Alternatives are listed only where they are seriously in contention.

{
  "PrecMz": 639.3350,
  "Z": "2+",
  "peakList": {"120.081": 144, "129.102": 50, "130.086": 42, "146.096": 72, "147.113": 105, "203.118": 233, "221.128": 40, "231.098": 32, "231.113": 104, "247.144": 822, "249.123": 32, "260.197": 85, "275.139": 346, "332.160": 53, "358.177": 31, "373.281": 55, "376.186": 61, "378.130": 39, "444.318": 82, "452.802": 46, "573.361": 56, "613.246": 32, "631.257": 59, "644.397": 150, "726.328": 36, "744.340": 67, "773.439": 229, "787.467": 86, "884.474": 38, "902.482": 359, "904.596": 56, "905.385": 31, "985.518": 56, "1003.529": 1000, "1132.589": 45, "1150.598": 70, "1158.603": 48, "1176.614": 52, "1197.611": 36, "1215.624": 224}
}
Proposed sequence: (+26)-TFTEEAEALLK, tentative
Assignments:
mz,ion
120.081,F immonium
129.102,y1-18
130.086,y1-17
147.113,y1
221.128,int. FT-28
231.098,int. TE
231.113,int. FT-18
247.144,a2
249.123,int. FT
260.197,y2
275.139,b2
358.177,b3-18
373.281,y3
376.186,b3
444.318,y4
573.361,y5
644.397,y6
773.439,y7
884.474,y8-18
902.482,y8
905.385,b8
985.518,y9-18
1003.529,y9
1132.589,y10-18
1150.598,y10

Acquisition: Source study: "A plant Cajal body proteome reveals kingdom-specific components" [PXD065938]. Species: Nicotiana benthamiana. Sample conditions: material: leaf nuclear fractions and isolated Cajal bodies; extract: fluorescence-activated sorted nuclei and particles, crosslink reversed; method: label-free, Orbitrap Exploris 480, top20 HCD; pooled peak list. The digest was prepared with trypsin. The peak lists were processed by MaxQuant, which moves fragments of known charge to their 1+ m/z.